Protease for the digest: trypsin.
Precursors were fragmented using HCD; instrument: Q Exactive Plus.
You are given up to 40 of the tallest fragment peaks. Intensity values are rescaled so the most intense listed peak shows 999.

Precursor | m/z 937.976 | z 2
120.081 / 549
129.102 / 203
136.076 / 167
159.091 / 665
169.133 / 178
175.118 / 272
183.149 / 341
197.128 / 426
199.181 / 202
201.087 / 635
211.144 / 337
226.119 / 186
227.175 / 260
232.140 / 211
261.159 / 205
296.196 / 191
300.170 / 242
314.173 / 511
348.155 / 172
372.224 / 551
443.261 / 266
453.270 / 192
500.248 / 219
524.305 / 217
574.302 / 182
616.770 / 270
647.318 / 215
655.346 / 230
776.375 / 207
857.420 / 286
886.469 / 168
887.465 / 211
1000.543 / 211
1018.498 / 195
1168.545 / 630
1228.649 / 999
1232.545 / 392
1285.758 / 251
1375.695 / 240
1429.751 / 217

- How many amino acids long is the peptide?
  The peptide is 16 residues long.

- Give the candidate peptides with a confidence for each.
  EALWFPLLEAMMAPQK (0.90)

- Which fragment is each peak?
  y11	1228.649
immonium W	159.091
b2	201.087
y3	372.224
immonium F	120.081
b3	314.173
internal-PL-CO	183.149
internal-PL	211.144
y4	443.261
internal-LL	227.175
internal-LW	300.170
y12	1375.695
internal-PLLEAM	655.346
b4	500.248
internal-PLLEA	524.305
b5	647.318
y7	776.375
y1-H2O	129.102
internal-LL-CO	199.181
y9	1018.498
internal-PLLE	453.270
internal-PQ	226.119
y5	574.302

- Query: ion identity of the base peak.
  The annotation at m/z 1228.649 is y11, which stands for the last 11 residues (PLLEAMMAPQK), charge 1+.

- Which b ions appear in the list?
  b2, b3, b4 and b5.